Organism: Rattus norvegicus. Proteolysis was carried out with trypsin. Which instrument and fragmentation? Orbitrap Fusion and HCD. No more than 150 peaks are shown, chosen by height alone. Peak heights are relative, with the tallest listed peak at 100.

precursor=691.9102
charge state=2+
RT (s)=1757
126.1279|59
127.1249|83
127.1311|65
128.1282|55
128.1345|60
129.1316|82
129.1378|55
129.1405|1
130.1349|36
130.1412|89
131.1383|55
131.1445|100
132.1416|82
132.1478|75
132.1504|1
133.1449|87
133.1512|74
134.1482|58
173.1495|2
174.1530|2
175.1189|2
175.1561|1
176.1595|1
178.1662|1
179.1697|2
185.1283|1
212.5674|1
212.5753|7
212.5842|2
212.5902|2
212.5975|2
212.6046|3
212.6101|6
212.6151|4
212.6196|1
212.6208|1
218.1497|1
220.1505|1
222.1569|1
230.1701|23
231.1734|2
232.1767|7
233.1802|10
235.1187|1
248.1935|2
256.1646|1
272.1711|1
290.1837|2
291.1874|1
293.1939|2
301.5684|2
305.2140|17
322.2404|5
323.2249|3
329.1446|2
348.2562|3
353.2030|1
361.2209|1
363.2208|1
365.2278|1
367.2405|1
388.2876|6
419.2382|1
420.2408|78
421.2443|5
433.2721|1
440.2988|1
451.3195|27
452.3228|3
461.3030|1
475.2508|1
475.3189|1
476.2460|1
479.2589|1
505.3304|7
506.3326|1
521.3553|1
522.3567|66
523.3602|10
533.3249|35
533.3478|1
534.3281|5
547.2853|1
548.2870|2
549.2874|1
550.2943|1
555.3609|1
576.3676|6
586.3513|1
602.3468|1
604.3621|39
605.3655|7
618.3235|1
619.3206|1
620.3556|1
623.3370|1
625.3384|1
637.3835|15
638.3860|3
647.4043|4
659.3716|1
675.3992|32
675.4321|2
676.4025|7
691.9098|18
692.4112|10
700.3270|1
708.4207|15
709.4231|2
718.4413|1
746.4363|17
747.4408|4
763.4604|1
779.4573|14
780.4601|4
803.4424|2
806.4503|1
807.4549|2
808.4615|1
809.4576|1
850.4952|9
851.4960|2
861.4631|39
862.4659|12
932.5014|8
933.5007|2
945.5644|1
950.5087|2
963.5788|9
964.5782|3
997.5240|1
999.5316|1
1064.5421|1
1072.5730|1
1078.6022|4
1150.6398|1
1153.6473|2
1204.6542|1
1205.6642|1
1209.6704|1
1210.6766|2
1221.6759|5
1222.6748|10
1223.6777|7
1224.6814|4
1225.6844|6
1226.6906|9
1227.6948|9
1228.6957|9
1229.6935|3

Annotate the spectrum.
mz,ion
451.3195,y1+ +K[TMTpro]
522.3567,y2+ +A
637.3835,y3+ +D
708.4207,y4+ +A
779.4573,y5+ +A
850.4952,y6+ +A
963.5788,y7+ +L
420.2408,b1+ +[TMTpro]-D
533.3249,b2+ +L
604.3621,b3+ +A
675.3992,b4+ +A
746.4363,b5+ +A
861.4631,b6+ +D
932.5014,b7+ +A
620.3556,y3-NH3+
945.5644,y7-H2O+
586.3513,b3-H2O+
505.3304,a2+
576.3676,a3+
647.4043,a4+
718.4413,a5+
691.9098,prec++
185.1283,internal LA
256.1646,internal LAA
329.1446,internal AAAD
305.2140,whole tag
126.1279,reporter
127.1249,reporter
127.1311,reporter
128.1282,reporter
128.1345,reporter
129.1316,reporter
129.1378,reporter
129.1405,reporter
130.1349,reporter
130.1412,reporter
131.1383,reporter
131.1445,reporter
132.1416,reporter
132.1478,reporter
132.1504,reporter
133.1449,reporter
133.1512,reporter
134.1482,reporter
421.2443,b1+ iso1
452.3228,y1+ iso1
506.3326,a2+ iso1
523.3602,y2+ iso1
534.3281,b2+ iso1
605.3655,b3+ iso1
638.3860,y3+ iso1
676.4025,b4+ iso1
692.4112,prec++ iso1
709.4231,y4+ iso1
747.4408,b5+ iso1
780.4601,y5+ iso1
851.4960,y6+ iso1
862.4659,b6+ iso1
933.5007,b7+ iso1
964.5782,y7+ iso1

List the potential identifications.
[TMTpro]-DLAAADAK[TMTpro]
Probability correct: 0.99
Competing matches: n/a